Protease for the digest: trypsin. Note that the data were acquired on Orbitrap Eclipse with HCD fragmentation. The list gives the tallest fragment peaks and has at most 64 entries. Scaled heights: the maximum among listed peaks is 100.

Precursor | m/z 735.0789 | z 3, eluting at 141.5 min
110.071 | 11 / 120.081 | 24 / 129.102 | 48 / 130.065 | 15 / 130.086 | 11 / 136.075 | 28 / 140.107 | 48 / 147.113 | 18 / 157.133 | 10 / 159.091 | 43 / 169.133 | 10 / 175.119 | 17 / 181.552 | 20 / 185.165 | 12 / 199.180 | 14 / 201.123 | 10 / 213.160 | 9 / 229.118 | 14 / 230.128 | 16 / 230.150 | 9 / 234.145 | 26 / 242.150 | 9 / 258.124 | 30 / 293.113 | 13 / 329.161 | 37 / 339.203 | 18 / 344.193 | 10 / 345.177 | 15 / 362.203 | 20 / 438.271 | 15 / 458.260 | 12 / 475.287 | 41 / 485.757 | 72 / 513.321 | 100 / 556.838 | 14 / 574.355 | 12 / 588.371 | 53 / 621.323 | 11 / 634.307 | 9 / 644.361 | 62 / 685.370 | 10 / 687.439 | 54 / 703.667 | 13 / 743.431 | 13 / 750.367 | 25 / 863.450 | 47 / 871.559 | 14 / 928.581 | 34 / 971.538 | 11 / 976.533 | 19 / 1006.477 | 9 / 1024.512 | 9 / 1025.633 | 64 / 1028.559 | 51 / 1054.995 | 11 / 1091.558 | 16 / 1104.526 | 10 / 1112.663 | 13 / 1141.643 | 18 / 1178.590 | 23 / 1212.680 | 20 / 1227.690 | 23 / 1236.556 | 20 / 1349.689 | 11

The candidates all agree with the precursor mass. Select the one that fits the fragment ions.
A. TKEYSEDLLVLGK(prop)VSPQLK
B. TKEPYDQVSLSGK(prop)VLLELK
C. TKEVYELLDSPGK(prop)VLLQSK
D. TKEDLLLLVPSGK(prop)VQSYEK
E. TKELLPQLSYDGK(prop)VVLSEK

C
Counting the matched b and y ions gives 5 for A, 2 for B, 21 for C, 5 for D and 2 for E.

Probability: 0.90
Annotation:
y1 147.113
y2 234.145
y3 362.203
y4 475.287
y5 588.371
y6 687.439
y7 871.559
y8 928.581
y9 1025.633
y9++ 513.321
y10 1112.663
y10++ 556.838
y11 1227.690
b2 230.150
b4 458.260
b5 621.323
b6 750.367
b7 863.450
b8 976.533
b9 1091.558
b10 1178.590
y1-H2O 129.102
y1-NH3 130.086
y3-H2O 344.193
y3-NH3 345.177
int VL-CO 185.165
int EV-CO 201.123
int VL 213.160
int EV 229.118
int GK(prop) 242.150
int YE 293.113
int PGK(prop) 339.203
int PGK(prop)V 438.271
Y immonium 136.075